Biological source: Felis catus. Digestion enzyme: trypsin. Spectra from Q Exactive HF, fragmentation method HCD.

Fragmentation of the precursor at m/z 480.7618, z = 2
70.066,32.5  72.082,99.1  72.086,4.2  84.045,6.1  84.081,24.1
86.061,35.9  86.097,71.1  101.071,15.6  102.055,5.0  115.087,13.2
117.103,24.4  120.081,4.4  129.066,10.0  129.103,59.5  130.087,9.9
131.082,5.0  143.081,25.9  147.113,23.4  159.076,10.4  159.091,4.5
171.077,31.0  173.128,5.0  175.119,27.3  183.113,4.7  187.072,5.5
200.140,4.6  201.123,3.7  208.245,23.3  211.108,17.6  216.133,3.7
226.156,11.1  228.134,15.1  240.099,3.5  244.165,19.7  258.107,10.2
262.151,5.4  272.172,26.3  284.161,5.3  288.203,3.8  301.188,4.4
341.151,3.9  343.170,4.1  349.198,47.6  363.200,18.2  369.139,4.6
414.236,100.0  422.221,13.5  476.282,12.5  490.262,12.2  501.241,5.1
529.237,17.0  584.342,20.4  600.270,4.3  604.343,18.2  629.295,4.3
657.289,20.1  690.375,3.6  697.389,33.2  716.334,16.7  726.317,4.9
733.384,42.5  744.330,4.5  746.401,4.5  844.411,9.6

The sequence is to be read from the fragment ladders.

In neutral form, the 2+ precursor at m/z 480.7618 has a mass of 959.509 Da.

y series, read from the C-terminus, beginning at water plus a proton (19.018):
y1 175.119: +156.101 = R
y2 262.151: +87.032 = S
y3 363.200: +101.049 = T
y4 476.282: +113.082 = L/I
y5 604.343: +128.061 = Q
y6 733.384: +129.041 = E
Between the last y ion and the whole peptide (MH+): 227.13 = a gap that may be A + R, or L/I + N, or Q + V (this step gives no order)

Partial sequence: [gap 227.13]EQLTSR. L = Leu or Ile.

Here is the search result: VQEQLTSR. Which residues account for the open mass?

227.13 Da is VQ, whose residues add up to 227.127.
Calculated mass 959.504 Da; observed 959.509 Da.

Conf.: 0.99
Ions assigned:
immonium V 72.082
immonium L/I 86.097
y6 733.384
y1 175.119
y3 363.200
y5 604.343
b2-NH3 211.108
immonium Q 101.071
b2 228.134
y7-H2O^2+ 422.221
y4 476.282
y7-NH3 844.411
immonium E-H2O 84.045
y2 262.151
immonium E 102.055
a2 200.140